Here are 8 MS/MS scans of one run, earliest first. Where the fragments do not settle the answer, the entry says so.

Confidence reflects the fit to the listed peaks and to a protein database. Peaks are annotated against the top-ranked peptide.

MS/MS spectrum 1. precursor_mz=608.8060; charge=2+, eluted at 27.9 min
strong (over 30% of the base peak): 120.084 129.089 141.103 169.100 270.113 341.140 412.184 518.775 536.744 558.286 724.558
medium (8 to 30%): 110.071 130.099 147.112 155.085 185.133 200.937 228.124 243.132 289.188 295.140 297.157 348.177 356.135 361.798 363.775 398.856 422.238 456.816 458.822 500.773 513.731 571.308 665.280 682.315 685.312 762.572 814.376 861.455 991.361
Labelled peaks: nothing assigned
Proposed sequence: unidentified

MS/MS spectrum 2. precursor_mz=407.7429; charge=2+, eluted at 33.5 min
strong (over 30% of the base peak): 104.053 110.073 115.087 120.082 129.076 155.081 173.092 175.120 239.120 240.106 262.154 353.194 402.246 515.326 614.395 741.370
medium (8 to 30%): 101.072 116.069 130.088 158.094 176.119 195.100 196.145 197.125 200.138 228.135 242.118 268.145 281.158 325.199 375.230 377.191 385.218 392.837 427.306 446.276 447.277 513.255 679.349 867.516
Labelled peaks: y1 at 175.12 | y3 at 402.25 | y4 at 515.33 | y5 at 614.40 | y1-17 at 158.09 | y3-17 at 385.22 | a2 at 173.09
Proposed sequence: EAVINIR
How sure: moderate, 80%

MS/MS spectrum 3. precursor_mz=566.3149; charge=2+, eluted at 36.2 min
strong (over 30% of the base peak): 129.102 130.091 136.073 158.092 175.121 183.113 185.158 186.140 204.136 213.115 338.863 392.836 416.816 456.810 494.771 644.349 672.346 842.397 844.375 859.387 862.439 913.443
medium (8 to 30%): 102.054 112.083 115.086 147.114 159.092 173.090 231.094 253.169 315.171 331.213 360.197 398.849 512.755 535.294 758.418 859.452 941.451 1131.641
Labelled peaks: nothing assigned
Proposed sequence: unknown

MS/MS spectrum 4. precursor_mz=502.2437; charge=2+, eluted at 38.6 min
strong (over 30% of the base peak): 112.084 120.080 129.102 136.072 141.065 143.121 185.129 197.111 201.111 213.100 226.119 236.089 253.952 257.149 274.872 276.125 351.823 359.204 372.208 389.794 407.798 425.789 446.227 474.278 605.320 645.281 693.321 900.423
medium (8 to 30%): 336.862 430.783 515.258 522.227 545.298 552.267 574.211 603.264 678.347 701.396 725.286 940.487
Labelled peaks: nothing assigned
Proposed sequence: no reliable match

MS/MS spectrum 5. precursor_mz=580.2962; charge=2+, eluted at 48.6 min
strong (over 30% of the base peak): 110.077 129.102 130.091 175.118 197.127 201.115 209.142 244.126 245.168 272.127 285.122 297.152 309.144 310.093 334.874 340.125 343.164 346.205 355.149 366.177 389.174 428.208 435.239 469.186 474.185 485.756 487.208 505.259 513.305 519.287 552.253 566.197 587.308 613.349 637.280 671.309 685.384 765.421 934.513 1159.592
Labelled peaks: nothing assigned
Proposed sequence: unidentified

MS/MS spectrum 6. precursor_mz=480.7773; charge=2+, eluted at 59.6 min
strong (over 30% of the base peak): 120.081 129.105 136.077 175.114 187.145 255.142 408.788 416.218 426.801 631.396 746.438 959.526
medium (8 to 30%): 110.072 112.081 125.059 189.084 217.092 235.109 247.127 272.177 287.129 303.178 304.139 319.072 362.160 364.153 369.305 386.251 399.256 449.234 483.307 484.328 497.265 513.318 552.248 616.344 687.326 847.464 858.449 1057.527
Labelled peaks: y2 at 272.18 | y4 at 484.33 | y5 at 631.40 | y7 at 847.46 | y2-17 at 255.14 | a2 at 187.15 | internal-TDF at 364.15 | immonium F at 120.08
Proposed sequence: LTDFVIPR
How sure: moderate, 65%

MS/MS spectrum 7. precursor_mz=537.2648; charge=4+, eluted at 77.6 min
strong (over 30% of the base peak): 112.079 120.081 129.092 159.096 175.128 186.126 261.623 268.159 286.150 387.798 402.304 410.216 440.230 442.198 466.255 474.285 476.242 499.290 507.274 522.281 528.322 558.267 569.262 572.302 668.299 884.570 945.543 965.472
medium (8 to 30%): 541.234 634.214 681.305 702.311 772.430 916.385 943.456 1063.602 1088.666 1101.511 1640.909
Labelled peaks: nothing assigned
Proposed sequence: unidentified

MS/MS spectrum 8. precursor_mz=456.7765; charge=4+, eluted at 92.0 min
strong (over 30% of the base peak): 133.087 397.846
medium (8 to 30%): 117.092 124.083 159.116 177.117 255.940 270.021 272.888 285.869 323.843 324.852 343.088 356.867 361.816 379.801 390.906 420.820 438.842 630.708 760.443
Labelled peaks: nothing assigned
Proposed sequence: none found

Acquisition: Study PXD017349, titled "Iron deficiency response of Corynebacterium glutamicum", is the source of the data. This sample is of Corynebacterium glutamicum ATCC 13032 origin. The study examines how the soil bacterium Corynebacterium glutamicum adjusts its proteome to iron limitation during growth in glucose minimal medium. Wild-type cells were grown with regular (36 µM) or low (1 µM) iron in biological triplicates, with technical replicates, and harvested in late exponential phase. They were analysed by shotgun nanoLC-MS/MS and SWATH-MS quantification. Sample details: strain: ATCC 13032; genotype: wild type; material: cells; medium: glucose minimal medium; time: late exponential phase; treatment: regular iron; dose: 36 µM iron. Digestion enzyme: trypsin. Acquired on TripleTOF 6600.